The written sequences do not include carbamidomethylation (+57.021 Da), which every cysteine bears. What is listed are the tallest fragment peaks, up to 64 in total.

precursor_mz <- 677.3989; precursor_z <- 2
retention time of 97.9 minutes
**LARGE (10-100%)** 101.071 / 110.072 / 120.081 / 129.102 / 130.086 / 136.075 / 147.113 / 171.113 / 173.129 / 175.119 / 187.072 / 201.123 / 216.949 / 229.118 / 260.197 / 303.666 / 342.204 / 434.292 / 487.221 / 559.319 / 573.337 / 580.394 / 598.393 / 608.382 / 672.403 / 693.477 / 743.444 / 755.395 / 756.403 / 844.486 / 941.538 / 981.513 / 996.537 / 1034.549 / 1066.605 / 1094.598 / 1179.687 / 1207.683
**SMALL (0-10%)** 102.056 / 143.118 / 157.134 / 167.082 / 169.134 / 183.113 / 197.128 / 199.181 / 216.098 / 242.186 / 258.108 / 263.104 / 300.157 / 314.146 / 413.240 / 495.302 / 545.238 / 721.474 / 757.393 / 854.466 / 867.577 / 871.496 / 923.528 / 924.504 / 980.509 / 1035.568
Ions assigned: immonium Q at 101.071, immonium F at 120.081, y1-H2O at 129.102, y1-NH3 at 130.086, GI-CO internal at 143.118, y1 at 147.113, GI internal at 171.113, a2 at 197.128, y2-H2O at 242.186, y2 at 260.197, FD internal at 263.104, y8++ at 434.292, b4 at 487.221, y6 at 598.393, b6 at 756.403, y8 at 867.577, b9 at 981.513, a10 at 1066.605, b10 at 1094.598, a11 at 1179.687, b11 at 1207.683
Rank 1: (pyro)-QIFDLRPAGIIK
Confidence: 99%
PTMs: cyclisation to pyroglutamate on the N-terminus
Theoretical neutral mass: 1352.7816 Da
Precursor error: +1.2 ppm
Share of listed intensity explained: 63%
Bonds covered: 5 of 11
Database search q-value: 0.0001
From protein: S-adenosylmethionine synthase (metK, Q8DT23)
Observed mass: 1352.783 Da
Looks chimeric with: IDLIATGFGEAPTAVNQAIK/3 at m/z 677.04, with b2 at 229.118, b3 at 342.204, y5 at 573.337, y6 at 672.403, y7 at 743.444, y8 at 844.486, y9 at 941.538

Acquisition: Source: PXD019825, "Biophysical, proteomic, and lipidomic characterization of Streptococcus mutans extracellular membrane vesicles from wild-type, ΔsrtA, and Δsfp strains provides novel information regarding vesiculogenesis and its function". Species: Streptococcus mutans serotype C. Conditions of this sample: material: cytoplasmic membrane; medium: Terleckyj defined medium; genotype: wild type. Digested with trypsin. Instrument of acquisition: Q Exactive HF.